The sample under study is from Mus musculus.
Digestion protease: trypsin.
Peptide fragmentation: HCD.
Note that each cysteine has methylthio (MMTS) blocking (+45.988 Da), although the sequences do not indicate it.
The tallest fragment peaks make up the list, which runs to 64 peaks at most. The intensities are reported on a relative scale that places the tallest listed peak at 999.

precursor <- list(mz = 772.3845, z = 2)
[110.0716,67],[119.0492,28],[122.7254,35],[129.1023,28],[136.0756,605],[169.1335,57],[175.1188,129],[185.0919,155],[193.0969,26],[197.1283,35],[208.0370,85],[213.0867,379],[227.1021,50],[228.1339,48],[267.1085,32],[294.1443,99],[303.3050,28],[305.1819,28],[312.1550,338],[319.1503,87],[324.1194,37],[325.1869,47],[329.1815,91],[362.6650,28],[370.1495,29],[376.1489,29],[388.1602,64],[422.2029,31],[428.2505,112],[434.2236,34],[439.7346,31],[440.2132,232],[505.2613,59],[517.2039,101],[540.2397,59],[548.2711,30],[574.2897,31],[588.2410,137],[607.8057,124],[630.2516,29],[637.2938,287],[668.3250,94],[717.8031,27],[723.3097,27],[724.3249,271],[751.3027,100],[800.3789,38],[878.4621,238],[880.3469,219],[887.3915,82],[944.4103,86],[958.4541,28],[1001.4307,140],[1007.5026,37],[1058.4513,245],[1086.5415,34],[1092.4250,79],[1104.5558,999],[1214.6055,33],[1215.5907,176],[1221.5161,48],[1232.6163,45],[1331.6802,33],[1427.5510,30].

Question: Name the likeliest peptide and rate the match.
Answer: DPVQPEPIYAESAK - 99%

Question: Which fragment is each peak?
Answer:
mz,ion
129.10,y1-18
136.08,imm Y
169.13,PV-28 internal
185.09,a2
197.13,PV internal
213.09,b2
227.10,PE internal
228.13,VQ internal
294.14,b3-18
305.18,y3
312.16,b3
325.19,PVQ internal
422.20,b4-18
434.22,y4
439.73,y8^2
440.21,b4
505.26,y5
574.29,PIYAE internal
607.81,y11-18^2
668.33,y6
878.46,y8
1007.50,y9
1086.54,y10-18
1104.56,y10
1214.61,y11-18
1215.59,y11-17
1232.62,y11
1331.68,y12